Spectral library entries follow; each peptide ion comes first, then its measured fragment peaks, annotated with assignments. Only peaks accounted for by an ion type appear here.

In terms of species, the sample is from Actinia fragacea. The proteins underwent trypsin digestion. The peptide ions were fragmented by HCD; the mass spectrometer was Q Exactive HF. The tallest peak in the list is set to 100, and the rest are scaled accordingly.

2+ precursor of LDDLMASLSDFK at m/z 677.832
```text
104.05 : 9 <immonium M>
120.08 : 14 <immonium F>
129.10 : 13 <y1-H2O>
147.11 : 13 <y1>
201.12 : 28 <a2>
229.12 : 29 <b2>
294.18 : 27 <y2>
344.14 : 100 <b3>
391.19 : 10 <y3-H2O>
429.23 : 18 <a4>
457.23 : 13 <b4>
496.24 : 21 <y4>
609.32 : 9 <y5>
696.35 : 39 <y6>
767.39 : 55 <y7>
898.43 : 51 <y8>
1011.51 : 14 <y9>
1126.54 : 25 <y10>
1241.57 : 9 <y11>
```
Reliability: 99%

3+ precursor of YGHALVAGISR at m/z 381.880
```text
101.07 : 7 <internal-AG-CO>
110.07 : 35 <immonium H>
129.07 : 8 <internal-AG>
136.08 : 54 <immonium Y>
143.12 : 20 <internal-VA-CO>
158.09 : 11 <y1-NH3>
171.11 : 7 <internal-VA>
175.12 : 38 <y1>
195.09 : 8 <internal-GH>
245.12 : 18 <y2-NH3>
262.15 : 37 <y2>
266.12 : 11 <internal-GHA>
358.15 : 23 <b3>
375.23 : 20 <y3>
379.21 : 8 <internal-GHAL>
401.19 : 8 <a4>
429.19 : 30 <b4>
432.25 : 100 <y4>
503.29 : 76 <y5>
514.27 : 16 <a5>
542.27 : 38 <b5>
641.34 : 11 <b6>
```
Reliability: 99%